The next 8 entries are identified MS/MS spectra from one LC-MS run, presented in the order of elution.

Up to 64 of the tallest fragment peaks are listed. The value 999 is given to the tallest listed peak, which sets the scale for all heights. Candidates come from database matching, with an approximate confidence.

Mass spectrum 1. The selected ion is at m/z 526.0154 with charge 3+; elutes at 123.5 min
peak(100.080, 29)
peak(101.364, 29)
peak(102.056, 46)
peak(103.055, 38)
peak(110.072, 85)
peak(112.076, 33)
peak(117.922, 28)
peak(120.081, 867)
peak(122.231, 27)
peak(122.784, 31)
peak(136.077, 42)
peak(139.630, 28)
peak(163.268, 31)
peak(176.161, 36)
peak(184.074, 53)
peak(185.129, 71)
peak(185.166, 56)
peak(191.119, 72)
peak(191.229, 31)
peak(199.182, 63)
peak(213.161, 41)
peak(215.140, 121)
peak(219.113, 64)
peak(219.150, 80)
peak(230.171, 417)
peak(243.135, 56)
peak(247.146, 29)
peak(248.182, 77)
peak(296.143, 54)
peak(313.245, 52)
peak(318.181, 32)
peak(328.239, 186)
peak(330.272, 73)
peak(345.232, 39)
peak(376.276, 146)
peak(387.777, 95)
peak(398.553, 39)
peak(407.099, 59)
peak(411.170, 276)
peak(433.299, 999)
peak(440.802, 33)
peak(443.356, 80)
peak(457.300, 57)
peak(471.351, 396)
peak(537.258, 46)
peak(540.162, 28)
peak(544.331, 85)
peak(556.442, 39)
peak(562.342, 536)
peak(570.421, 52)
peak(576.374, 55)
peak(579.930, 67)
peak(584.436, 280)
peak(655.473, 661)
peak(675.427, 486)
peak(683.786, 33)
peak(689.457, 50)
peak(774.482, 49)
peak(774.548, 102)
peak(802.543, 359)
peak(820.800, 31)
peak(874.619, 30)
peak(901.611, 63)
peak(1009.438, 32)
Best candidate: K(+229.16)IIAFVLEGK(+229.16)
Estimated confidence: near certain, 98%
Precursor neutral mass: 1575.024 Da | Stretches of unproven order: K1-I2
Marked peaks:
peak(100.080, 29) ?
peak(101.364, 29) ?
peak(102.056, 46) imm(E)
peak(103.055, 38) ?
peak(110.072, 85) ?
peak(112.076, 33) ?
peak(117.922, 28) ?
peak(120.081, 867) imm(F)
peak(122.231, 27) ?
peak(122.784, 31) ?
peak(136.077, 42) ?
peak(139.630, 28) ?
peak(163.268, 31) ?
peak(176.161, 36) ?
peak(184.074, 53) ?
peak(185.129, 71) internal-IA
peak(185.166, 56) internal-VL-CO
peak(191.119, 72) internal-AF-CO
peak(191.229, 31) ?
peak(199.182, 63) ?
peak(213.161, 41) internal-VL
peak(215.140, 121) internal-LE-CO
peak(219.113, 64) internal-AF
peak(219.150, 80) internal-FV-CO
peak(230.171, 417) intact tag
peak(243.135, 56) internal-LE
peak(247.146, 29) internal-FV
peak(248.182, 77) ?
peak(296.143, 54) ?
peak(313.245, 52) ?
peak(318.181, 32) internal-AFV
peak(328.239, 186) b4++
peak(330.272, 73) a1
peak(345.232, 39) ?
peak(376.276, 146) y1
peak(387.777, 95) ?
peak(398.553, 39) ?
peak(407.099, 59) ?
peak(411.170, 276) ?
peak(433.299, 999) y2
peak(440.802, 33) ?
peak(443.356, 80) a2
peak(457.300, 57) ?
peak(471.351, 396) b2
peak(537.258, 46) ?
peak(540.162, 28) ?
peak(544.331, 85) y3-H2O
peak(556.442, 39) a3
peak(562.342, 536) y3
peak(570.421, 52) ?
peak(576.374, 55) ?
peak(579.930, 67) ?
peak(584.436, 280) b3
peak(655.473, 661) b4
peak(675.427, 486) y4
peak(683.786, 33) ?
peak(689.457, 50) ?
peak(774.482, 49) ?
peak(774.548, 102) a5
peak(802.543, 359) b5
peak(820.800, 31) ?
peak(874.619, 30) ?
peak(901.611, 63) b6
peak(1009.438, 32) ?

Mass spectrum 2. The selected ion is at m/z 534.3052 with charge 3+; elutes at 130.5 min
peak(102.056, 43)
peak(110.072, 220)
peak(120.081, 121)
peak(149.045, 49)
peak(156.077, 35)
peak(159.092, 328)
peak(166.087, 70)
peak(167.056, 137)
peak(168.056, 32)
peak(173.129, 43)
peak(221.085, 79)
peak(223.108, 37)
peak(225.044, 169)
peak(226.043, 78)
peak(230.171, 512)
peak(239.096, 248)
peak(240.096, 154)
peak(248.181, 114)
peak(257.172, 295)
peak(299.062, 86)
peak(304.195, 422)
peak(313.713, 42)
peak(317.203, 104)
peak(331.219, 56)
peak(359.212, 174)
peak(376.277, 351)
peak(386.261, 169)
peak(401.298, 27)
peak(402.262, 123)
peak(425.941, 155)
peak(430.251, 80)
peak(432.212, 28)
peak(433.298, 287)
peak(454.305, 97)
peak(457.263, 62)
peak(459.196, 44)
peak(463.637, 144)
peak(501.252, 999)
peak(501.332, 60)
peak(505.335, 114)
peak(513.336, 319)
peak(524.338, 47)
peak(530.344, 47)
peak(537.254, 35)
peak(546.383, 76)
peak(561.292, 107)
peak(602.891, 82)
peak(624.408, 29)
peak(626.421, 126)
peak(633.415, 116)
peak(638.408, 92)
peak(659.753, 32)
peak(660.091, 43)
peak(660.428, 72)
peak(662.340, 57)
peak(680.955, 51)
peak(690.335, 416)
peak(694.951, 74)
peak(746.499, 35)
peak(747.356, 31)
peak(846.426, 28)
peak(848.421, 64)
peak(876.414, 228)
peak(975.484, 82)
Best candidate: (+229.16)-EAMEWVIHK(+229.16)
Estimated confidence: near certain, 99%
Precursor neutral mass: 1599.894 Da | Stretches of unproven order: none
Marked peaks:
peak(102.056, 43) imm(E)
peak(110.072, 220) imm(H)
peak(120.081, 121) ?
peak(149.045, 49) ?
peak(156.077, 35) ?
peak(159.092, 328) imm(W)
peak(166.087, 70) ?
peak(167.056, 137) ?
peak(168.056, 32) ?
peak(173.129, 43) ?
peak(221.085, 79) ?
peak(223.108, 37) ?
peak(225.044, 169) ?
peak(226.043, 78) ?
peak(230.171, 512) intact tag
peak(239.096, 248) ?
peak(240.096, 154) ?
peak(248.181, 114) ?
peak(257.172, 295) y2++
peak(299.062, 86) ?
peak(304.195, 422) ?
peak(313.713, 42) y3++
peak(317.203, 104) ?
peak(331.219, 56) a1
peak(359.212, 174) b1
peak(376.277, 351) y1
peak(386.261, 169) ?
peak(401.298, 27) ?
peak(402.262, 123) ?
peak(425.941, 155) ?
peak(430.251, 80) b2
peak(432.212, 28) ?
peak(433.298, 287) ?
peak(454.305, 97) ?
peak(457.263, 62) ?
peak(459.196, 44) ?
peak(463.637, 144) ?
peak(501.252, 999) ?
peak(501.332, 60) ?
peak(505.335, 114) ?
peak(513.336, 319) y2
peak(524.338, 47) ?
peak(530.344, 47) ?
peak(537.254, 35) ?
peak(546.383, 76) ?
peak(561.292, 107) b3
peak(602.891, 82) ?
peak(624.408, 29) ?
peak(626.421, 126) y3
peak(633.415, 116) ?
peak(638.408, 92) ?
peak(659.753, 32) ?
peak(660.091, 43) ?
peak(660.428, 72) ?
peak(662.340, 57) a4
peak(680.955, 51) ?
peak(690.335, 416) b4
peak(694.951, 74) ?
peak(746.499, 35) ?
peak(747.356, 31) ?
peak(846.426, 28) ?
peak(848.421, 64) a5
peak(876.414, 228) b5
peak(975.484, 82) b6

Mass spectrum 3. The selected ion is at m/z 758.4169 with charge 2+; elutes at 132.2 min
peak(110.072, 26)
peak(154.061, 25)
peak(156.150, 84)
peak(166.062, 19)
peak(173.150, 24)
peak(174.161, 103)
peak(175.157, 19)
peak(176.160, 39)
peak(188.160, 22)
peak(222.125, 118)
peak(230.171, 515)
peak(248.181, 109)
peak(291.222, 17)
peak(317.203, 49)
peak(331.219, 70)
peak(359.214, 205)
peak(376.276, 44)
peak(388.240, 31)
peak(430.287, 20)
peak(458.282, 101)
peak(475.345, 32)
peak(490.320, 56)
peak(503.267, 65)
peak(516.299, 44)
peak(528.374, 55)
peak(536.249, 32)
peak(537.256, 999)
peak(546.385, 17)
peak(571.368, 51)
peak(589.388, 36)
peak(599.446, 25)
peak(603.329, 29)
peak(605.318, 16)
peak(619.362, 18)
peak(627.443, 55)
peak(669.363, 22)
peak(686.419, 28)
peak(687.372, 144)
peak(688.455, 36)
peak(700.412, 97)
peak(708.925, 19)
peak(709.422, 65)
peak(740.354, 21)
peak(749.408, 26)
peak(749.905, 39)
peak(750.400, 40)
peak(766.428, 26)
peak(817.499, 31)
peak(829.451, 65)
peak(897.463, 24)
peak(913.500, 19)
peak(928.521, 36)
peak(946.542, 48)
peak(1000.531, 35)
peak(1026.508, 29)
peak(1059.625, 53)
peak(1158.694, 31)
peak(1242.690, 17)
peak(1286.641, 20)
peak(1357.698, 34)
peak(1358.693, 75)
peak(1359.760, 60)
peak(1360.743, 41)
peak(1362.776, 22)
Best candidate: (+229.16)-SAQSFFENK(+229.16)
Estimated confidence: very likely, 90%
Precursor neutral mass: 1514.819 Da | Termini: one end was not made by the enzyme | Stretches of unproven order: none
Marked peaks:
peak(110.072, 26) ?
peak(154.061, 25) ?
peak(156.150, 84) ?
peak(166.062, 19) ?
peak(173.150, 24) ?
peak(174.161, 103) ?
peak(175.157, 19) ?
peak(176.160, 39) ?
peak(188.160, 22) ?
peak(222.125, 118) ?
peak(230.171, 515) intact tag
peak(248.181, 109) ?
peak(291.222, 17) ?
peak(317.203, 49) b1
peak(331.219, 70) ?
peak(359.214, 205) ?
peak(376.276, 44) y1
peak(388.240, 31) b2
peak(430.287, 20) ?
peak(458.282, 101) ?
peak(475.345, 32) ?
peak(490.320, 56) y2
peak(503.267, 65) ?
peak(516.299, 44) b3
peak(528.374, 55) ?
peak(536.249, 32) ?
peak(537.256, 999) ?
peak(546.385, 17) ?
peak(571.368, 51) ?
peak(589.388, 36) ?
peak(599.446, 25) ?
peak(603.329, 29) b4
peak(605.318, 16) ?
peak(619.362, 18) y3
peak(627.443, 55) ?
peak(669.363, 22) ?
peak(686.419, 28) ?
peak(687.372, 144) ?
peak(688.455, 36) ?
peak(700.412, 97) ?
peak(708.925, 19) ?
peak(709.422, 65) ?
peak(740.354, 21) ?
peak(749.408, 26) prec-H2O++
peak(749.905, 39) prec-NH3++
peak(750.400, 40) b5
peak(766.428, 26) y4
peak(817.499, 31) ?
peak(829.451, 65) ?
peak(897.463, 24) b6
peak(913.500, 19) y5
peak(928.521, 36) ?
peak(946.542, 48) ?
peak(1000.531, 35) y6
peak(1026.508, 29) b7
peak(1059.625, 53) ?
peak(1158.694, 31) ?
peak(1242.690, 17) ?
peak(1286.641, 20) ?
peak(1357.698, 34) ?
peak(1358.693, 75) ?
peak(1359.760, 60) ?
peak(1360.743, 41) ?
peak(1362.776, 22) ?

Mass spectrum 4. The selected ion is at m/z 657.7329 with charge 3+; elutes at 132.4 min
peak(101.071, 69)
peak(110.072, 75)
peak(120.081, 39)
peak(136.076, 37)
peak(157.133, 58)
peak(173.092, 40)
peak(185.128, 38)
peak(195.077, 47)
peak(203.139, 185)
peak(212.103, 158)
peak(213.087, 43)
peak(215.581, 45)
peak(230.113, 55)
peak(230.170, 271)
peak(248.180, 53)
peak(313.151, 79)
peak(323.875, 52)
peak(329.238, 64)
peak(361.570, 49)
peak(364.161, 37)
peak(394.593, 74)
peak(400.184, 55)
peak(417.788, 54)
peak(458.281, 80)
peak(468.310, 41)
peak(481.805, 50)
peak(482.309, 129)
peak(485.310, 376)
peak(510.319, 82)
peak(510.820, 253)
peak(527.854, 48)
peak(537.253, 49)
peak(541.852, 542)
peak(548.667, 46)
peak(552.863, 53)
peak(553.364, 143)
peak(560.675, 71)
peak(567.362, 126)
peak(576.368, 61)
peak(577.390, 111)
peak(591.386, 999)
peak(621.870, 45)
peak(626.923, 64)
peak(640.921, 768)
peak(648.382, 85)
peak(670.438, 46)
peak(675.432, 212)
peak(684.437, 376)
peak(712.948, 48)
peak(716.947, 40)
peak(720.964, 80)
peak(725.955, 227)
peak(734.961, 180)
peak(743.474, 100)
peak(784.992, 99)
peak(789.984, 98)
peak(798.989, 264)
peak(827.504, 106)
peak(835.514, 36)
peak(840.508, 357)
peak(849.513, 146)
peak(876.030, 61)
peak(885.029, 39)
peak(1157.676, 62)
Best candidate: (+229.16)-VEGPK(+229.16)LVVSTQTALA
Estimated confidence: very likely, 90%
Precursor neutral mass: 1970.177 Da | Termini: one end was not made by the enzyme | Stretches of unproven order: G3-K5, L14-A15
Marked peaks:
peak(101.071, 69) imm(Q)
peak(110.072, 75) ?
peak(120.081, 39) ?
peak(136.076, 37) ?
peak(157.133, 58) ?
peak(173.092, 40) internal-TA
peak(185.128, 38) y2-H2O
peak(195.077, 47) ?
peak(203.139, 185) y2
peak(212.103, 158) internal-TQ-H2O
peak(213.087, 43) ?
peak(215.581, 45) ?
peak(230.113, 55) internal-TQ
peak(230.170, 271) intact tag
peak(248.180, 53) ?
peak(313.151, 79) ?
peak(323.875, 52) ?
peak(329.238, 64) b1
peak(361.570, 49) ?
peak(364.161, 37) ?
peak(394.593, 74) ?
peak(400.184, 55) ?
peak(417.788, 54) ?
peak(458.281, 80) b2
peak(468.310, 41) ?
peak(481.805, 50) ?
peak(482.309, 129) ?
peak(485.310, 376) b5++
peak(510.319, 82) ?
peak(510.820, 253) ?
peak(527.854, 48) ?
peak(537.253, 49) ?
peak(541.852, 542) b6++
peak(548.667, 46) ?
peak(552.863, 53) ?
peak(553.364, 143) ?
peak(560.675, 71) ?
peak(567.362, 126) ?
peak(576.368, 61) ?
peak(577.390, 111) ?
peak(591.386, 999) b7++
peak(621.870, 45) ?
peak(626.923, 64) ?
peak(640.921, 768) b8++
peak(648.382, 85) ?
peak(670.438, 46) ?
peak(675.432, 212) b9-H2O++
peak(684.437, 376) b9++
peak(712.948, 48) ?
peak(716.947, 40) ?
peak(720.964, 80) ?
peak(725.955, 227) b10-H2O++
peak(734.961, 180) b10++
peak(743.474, 100) ?
peak(784.992, 99) ?
peak(789.984, 98) b11-H2O++
peak(798.989, 264) b11++
peak(827.504, 106) ?
peak(835.514, 36) ?
peak(840.508, 357) b12-H2O++
peak(849.513, 146) b12++
peak(876.030, 61) b13-H2O++
peak(885.029, 39) b13++
peak(1157.676, 62) ?

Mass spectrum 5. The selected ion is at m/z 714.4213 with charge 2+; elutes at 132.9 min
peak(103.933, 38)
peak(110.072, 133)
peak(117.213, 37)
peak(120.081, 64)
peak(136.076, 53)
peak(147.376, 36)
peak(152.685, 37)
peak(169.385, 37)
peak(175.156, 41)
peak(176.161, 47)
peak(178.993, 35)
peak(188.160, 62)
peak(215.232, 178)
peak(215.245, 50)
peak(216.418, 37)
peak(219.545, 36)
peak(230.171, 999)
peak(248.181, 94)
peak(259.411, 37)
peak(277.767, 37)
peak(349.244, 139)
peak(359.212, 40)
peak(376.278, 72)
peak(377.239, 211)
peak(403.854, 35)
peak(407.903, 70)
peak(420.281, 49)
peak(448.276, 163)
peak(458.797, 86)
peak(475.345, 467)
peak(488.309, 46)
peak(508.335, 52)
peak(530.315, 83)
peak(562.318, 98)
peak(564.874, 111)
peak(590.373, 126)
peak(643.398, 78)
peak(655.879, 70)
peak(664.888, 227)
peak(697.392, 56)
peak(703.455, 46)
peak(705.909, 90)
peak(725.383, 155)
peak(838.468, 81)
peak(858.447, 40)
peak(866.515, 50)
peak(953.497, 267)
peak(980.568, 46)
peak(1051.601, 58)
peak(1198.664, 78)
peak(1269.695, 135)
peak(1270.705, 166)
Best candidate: (+229.16)-FANYIDK(+229.16)V
Estimated confidence: near certain, 99%
Precursor neutral mass: 1426.828 Da | Termini: one end was not made by the enzyme | Stretches of unproven order: none
Marked peaks:
peak(103.933, 38) ?
peak(110.072, 133) ?
peak(117.213, 37) ?
peak(120.081, 64) imm(F)
peak(136.076, 53) imm(Y)
peak(147.376, 36) ?
peak(152.685, 37) ?
peak(169.385, 37) ?
peak(175.156, 41) ?
peak(176.161, 47) ?
peak(178.993, 35) ?
peak(188.160, 62) ?
peak(215.232, 178) ?
peak(215.245, 50) ?
peak(216.418, 37) ?
peak(219.545, 36) ?
peak(230.171, 999) intact tag
peak(248.181, 94) ?
peak(259.411, 37) ?
peak(277.767, 37) ?
peak(349.244, 139) a1
peak(359.212, 40) ?
peak(376.278, 72) ?
peak(377.239, 211) b1
peak(403.854, 35) ?
peak(407.903, 70) ?
peak(420.281, 49) a2
peak(448.276, 163) b2
peak(458.797, 86) ?
peak(475.345, 467) y2
peak(488.309, 46) ?
peak(508.335, 52) ?
peak(530.315, 83) ?
peak(562.318, 98) b3
peak(564.874, 111) ?
peak(590.373, 126) y3
peak(643.398, 78) ?
peak(655.879, 70) b7++
peak(664.888, 227) ?
peak(697.392, 56) a4
peak(703.455, 46) y4
peak(705.909, 90) prec-NH3++
peak(725.383, 155) b4
peak(838.468, 81) b5
peak(858.447, 40) ?
peak(866.515, 50) y5
peak(953.497, 267) b6
peak(980.568, 46) y6
peak(1051.601, 58) y7
peak(1198.664, 78) ?
peak(1269.695, 135) ?
peak(1270.705, 166) ?

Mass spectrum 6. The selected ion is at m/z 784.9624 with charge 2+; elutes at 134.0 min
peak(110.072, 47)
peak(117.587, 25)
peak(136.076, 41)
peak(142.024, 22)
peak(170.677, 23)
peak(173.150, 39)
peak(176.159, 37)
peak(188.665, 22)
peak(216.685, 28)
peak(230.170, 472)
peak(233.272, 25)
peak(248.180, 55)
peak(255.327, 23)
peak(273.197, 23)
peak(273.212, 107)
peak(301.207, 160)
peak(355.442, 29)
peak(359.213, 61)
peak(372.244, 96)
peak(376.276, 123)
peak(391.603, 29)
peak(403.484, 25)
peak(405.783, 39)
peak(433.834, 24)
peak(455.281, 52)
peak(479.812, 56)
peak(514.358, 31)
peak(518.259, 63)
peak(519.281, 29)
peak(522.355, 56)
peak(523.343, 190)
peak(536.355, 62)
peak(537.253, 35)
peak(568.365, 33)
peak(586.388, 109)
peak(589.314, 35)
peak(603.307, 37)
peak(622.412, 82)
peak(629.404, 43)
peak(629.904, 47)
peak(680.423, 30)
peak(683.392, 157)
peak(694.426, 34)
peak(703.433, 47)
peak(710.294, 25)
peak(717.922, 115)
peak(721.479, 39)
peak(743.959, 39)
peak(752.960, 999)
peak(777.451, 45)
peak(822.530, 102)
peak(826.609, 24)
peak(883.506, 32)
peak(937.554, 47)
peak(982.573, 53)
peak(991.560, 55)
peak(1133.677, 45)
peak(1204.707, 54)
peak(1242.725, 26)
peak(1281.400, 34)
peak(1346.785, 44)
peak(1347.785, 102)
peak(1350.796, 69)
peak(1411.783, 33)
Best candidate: (+229.16)-AAM(+15.99)LDTVVFK(+229.16)
Estimated confidence: near certain, 99%
Precursor neutral mass: 1567.910 Da | Termini: one end was not made by the enzyme | Stretches of unproven order: none
Marked peaks:
peak(110.072, 47) ?
peak(117.587, 25) ?
peak(136.076, 41) ?
peak(142.024, 22) ?
peak(170.677, 23) ?
peak(173.150, 39) ?
peak(176.159, 37) ?
peak(188.665, 22) ?
peak(216.685, 28) ?
peak(230.170, 472) intact tag
peak(233.272, 25) ?
peak(248.180, 55) ?
peak(255.327, 23) ?
peak(273.197, 23) ?
peak(273.212, 107) a1
peak(301.207, 160) b1
peak(355.442, 29) ?
peak(359.213, 61) ?
peak(372.244, 96) b2
peak(376.276, 123) y1
peak(391.603, 29) ?
peak(403.484, 25) ?
peak(405.783, 39) ?
peak(433.834, 24) ?
peak(455.281, 52) b3-CH4SO
peak(479.812, 56) ?
peak(514.358, 31) ?
peak(518.259, 63) ?
peak(519.281, 29) b3
peak(522.355, 56) ?
peak(523.343, 190) y2
peak(536.355, 62) ?
peak(537.253, 35) ?
peak(568.365, 33) b4-CH4SO
peak(586.388, 109) ?
peak(589.314, 35) ?
peak(603.307, 37) ?
peak(622.412, 82) y3
peak(629.404, 43) ?
peak(629.904, 47) ?
peak(680.423, 30) ?
peak(683.392, 157) b5-CH4SO
peak(694.426, 34) ?
peak(703.433, 47) ?
peak(710.294, 25) ?
peak(717.922, 115) ?
peak(721.479, 39) y4
peak(743.959, 39) ?
peak(752.960, 999) prec-CH4SO++
peak(777.451, 45) ?
peak(822.530, 102) y5
peak(826.609, 24) ?
peak(883.506, 32) b7-CH4SO
peak(937.554, 47) y6
peak(982.573, 53) b8-CH4SO
peak(991.560, 55) ?
peak(1133.677, 45) y8-CH4SO
peak(1204.707, 54) y9-CH4SO
peak(1242.725, 26) ?
peak(1281.400, 34) ?
peak(1346.785, 44) ?
peak(1347.785, 102) ?
peak(1350.796, 69) ?
peak(1411.783, 33) ?

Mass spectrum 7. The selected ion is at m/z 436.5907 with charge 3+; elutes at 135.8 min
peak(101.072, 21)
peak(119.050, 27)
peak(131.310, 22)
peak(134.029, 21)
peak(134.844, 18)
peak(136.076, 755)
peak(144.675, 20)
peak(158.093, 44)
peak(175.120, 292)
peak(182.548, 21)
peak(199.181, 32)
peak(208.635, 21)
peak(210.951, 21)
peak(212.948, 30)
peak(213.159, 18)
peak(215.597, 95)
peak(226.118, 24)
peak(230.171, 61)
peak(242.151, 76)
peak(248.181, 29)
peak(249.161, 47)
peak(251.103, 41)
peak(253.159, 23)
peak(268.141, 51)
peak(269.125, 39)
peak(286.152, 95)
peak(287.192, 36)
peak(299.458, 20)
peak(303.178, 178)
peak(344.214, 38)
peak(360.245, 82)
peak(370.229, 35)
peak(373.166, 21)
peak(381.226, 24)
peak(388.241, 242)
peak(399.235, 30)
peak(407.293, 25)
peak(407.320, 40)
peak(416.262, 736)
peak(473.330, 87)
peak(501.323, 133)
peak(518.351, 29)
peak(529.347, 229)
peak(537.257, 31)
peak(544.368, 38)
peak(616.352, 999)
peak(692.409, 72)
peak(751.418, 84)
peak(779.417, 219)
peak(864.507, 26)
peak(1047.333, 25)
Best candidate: (+229.16)-GTLDYILQR
Estimated confidence: near certain, 99%
Precursor neutral mass: 1306.750 Da | Termini: one end was not made by the enzyme | Stretches of unproven order: none
Marked peaks:
peak(101.072, 21) imm(Q)
peak(119.050, 27) ?
peak(131.310, 22) ?
peak(134.029, 21) ?
peak(134.844, 18) ?
peak(136.076, 755) imm(Y)
peak(144.675, 20) ?
peak(158.093, 44) y1-NH3
peak(175.120, 292) y1
peak(182.548, 21) ?
peak(199.181, 32) ?
peak(208.635, 21) y3++
peak(210.951, 21) ?
peak(212.948, 30) ?
peak(213.159, 18) ?
peak(215.597, 95) ?
peak(226.118, 24) ?
peak(230.171, 61) intact tag
peak(242.151, 76) internal-LQ
peak(248.181, 29) ?
peak(249.161, 47) ?
peak(251.103, 41) ?
peak(253.159, 23) ?
peak(268.141, 51) ?
peak(269.125, 39) ?
peak(286.152, 95) y2-NH3
peak(287.192, 36) b1
peak(299.458, 20) ?
peak(303.178, 178) y2
peak(344.214, 38) ?
peak(360.245, 82) a2
peak(370.229, 35) b2-H2O
peak(373.166, 21) ?
peak(381.226, 24) ?
peak(388.241, 242) b2
peak(399.235, 30) y3-NH3
peak(407.293, 25) ?
peak(407.320, 40) ?
peak(416.262, 736) y3
peak(473.330, 87) a3
peak(501.323, 133) b3
peak(518.351, 29) ?
peak(529.347, 229) y4
peak(537.257, 31) ?
peak(544.368, 38) ?
peak(616.352, 999) b4
peak(692.409, 72) y5
peak(751.418, 84) a5
peak(779.417, 219) b5
peak(864.507, 26) ?
peak(1047.333, 25) ?

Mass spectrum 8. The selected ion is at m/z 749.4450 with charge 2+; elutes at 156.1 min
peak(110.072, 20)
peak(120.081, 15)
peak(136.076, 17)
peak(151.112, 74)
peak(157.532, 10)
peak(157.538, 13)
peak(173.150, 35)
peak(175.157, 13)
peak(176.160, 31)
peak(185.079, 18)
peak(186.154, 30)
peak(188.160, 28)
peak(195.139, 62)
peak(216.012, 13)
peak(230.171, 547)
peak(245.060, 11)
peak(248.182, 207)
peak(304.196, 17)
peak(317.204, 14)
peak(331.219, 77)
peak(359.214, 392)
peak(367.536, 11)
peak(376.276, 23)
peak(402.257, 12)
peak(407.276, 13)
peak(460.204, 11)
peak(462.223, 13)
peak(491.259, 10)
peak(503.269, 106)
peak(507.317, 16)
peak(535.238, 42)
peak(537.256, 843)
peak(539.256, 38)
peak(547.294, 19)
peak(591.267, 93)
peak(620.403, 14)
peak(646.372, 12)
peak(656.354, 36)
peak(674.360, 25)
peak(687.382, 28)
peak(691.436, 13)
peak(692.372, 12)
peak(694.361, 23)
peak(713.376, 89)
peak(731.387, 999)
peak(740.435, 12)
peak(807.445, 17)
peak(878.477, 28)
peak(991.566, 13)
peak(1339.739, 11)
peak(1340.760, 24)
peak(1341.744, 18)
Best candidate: (+229.16)-STEFLALMK(+229.16)
Estimated confidence: very likely, 90%
Precursor neutral mass: 1496.875 Da | Termini: one end was not made by the enzyme | Stretches of unproven order: T2-E3
Marked peaks:
peak(110.072, 20) ?
peak(120.081, 15) imm(F)
peak(136.076, 17) ?
peak(151.112, 74) ?
peak(157.532, 10) ?
peak(157.538, 13) ?
peak(173.150, 35) ?
peak(175.157, 13) ?
peak(176.160, 31) ?
peak(185.079, 18) ?
peak(186.154, 30) ?
peak(188.160, 28) ?
peak(195.139, 62) ?
peak(216.012, 13) ?
peak(230.171, 547) intact tag
peak(245.060, 11) ?
peak(248.182, 207) ?
peak(304.196, 17) ?
peak(317.204, 14) b1
peak(331.219, 77) ?
peak(359.214, 392) ?
peak(367.536, 11) ?
peak(376.276, 23) y1
peak(402.257, 12) ?
peak(407.276, 13) ?
peak(460.204, 11) ?
peak(462.223, 13) ?
peak(491.259, 10) ?
peak(503.269, 106) ?
peak(507.317, 16) y2
peak(535.238, 42) ?
peak(537.256, 843) ?
peak(539.256, 38) ?
peak(547.294, 19) b3
peak(591.267, 93) ?
peak(620.403, 14) y3
peak(646.372, 12) ?
peak(656.354, 36) ?
peak(674.360, 25) ?
peak(687.382, 28) ?
peak(691.436, 13) y4
peak(692.372, 12) ?
peak(694.361, 23) b4
peak(713.376, 89) ?
peak(731.387, 999) ?
peak(740.435, 12) prec-H2O++
peak(807.445, 17) b5
peak(878.477, 28) b6
peak(991.566, 13) b7
peak(1339.739, 11) ?
peak(1340.760, 24) ?
peak(1341.744, 18) ?

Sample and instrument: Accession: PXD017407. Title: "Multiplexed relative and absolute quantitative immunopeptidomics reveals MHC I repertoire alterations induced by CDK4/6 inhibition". The origin of the sample is Homo sapiens. The study develops a quantitative immunopeptidomics platform that uses heavy isotope-coded peptide MHC standards and TMT multiplexing to measure MHC class I peptide repertoire changes. Melanoma cell lines were treated with the CDK4/6 inhibitor palbociclib (1 or 10 µM, 72 h) or DMSO, with three biological replicates per condition pooled into TMT 6-plex runs; interferon-gamma stimulation was also profiled. MHC class I peptides immunoprecipitated with heavy-labelled hipMHC standards added, size-exclusion filtered, TMT 6-plex labelled, SP3 cleanup; C18 trap and analytical capillary column, Q Exactive HF-X. Sample details: strain: SK-MEL-28; material: cultured cells; extract: MHC class I immunoprecipitated peptides. Proteins were digested with trypsin. The method of fragmentation was HCD.